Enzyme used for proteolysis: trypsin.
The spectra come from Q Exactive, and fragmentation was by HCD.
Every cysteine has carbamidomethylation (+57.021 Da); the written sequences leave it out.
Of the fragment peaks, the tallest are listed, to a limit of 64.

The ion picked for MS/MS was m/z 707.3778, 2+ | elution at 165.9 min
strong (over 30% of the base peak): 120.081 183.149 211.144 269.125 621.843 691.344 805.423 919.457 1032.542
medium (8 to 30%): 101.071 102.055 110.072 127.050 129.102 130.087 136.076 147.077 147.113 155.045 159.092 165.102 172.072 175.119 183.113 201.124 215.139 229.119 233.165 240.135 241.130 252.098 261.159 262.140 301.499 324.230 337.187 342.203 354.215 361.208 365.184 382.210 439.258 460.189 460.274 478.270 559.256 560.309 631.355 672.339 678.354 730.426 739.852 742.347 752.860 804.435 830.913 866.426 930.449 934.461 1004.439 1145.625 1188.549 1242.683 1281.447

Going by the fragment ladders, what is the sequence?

Precursor at m/z 707.3778 and 2+, hence neutral mass 1412.741 Da.

Series: y; read from: C-terminus; start: water plus a proton (19.018):
y1 147.113: +128.095 = K
y2 262.140: +115.027 = D
y3 361.208: +99.068 = V
y4 460.274: +99.066 = V
y6 691.344: +231.070 = perhaps A + C(+57.02) (order unknown)
y7 804.435: +113.091 = L/I
y8 919.457: +115.022 = D
y9 1032.542: +113.085 = L/I
y10 1145.625: +113.083 = L/I
y11 1242.683: +97.058 = P
Subtracting the last y ion from MH+: 171.07 = perhaps G + N (order unknown)

From a start of one proton (1.007), the b ions read from the N-terminal end:
b2 172.072: +171.065 = perhaps G + N (order unknown)
b3 269.125: +97.053 = P
b4 382.210: +113.085 = L/I

Combined: [gap 171.065]PLLDL[gap 231.070]VVDK. These steps give only the mass of each gap. Read L as L or I.

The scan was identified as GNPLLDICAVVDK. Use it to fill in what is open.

Gap 171.065 -> GN (171.064)
Gap 231.070 -> C[Carbamidomethyl]A (231.068)
Peptide mass: 1412.733 Da (calculated).

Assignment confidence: fairly high, 90%
Annotated peaks: y1+ (147.113); y2+ (262.140); y3+ (361.208); y4+ (460.274); y6+ (691.344); y7+ (804.435); y8+ (919.457); y9+ (1032.542); y10+ (1145.625); y11+ (1242.683); y11++ (621.843); b2+ (172.072); b3+ (269.125); b4+ (382.210); y1-H2O+ (129.102); y1-NH3+ (130.087); b2-NH3+ (155.045); b3-NH3+ (252.098); b4-NH3+ (365.184); b5-NH3+ (478.270); a3+ (241.130); a4+ (354.215); int. PLL (324.230); int. LLD (342.203); int. PLLD (439.258); int. DICA (460.189)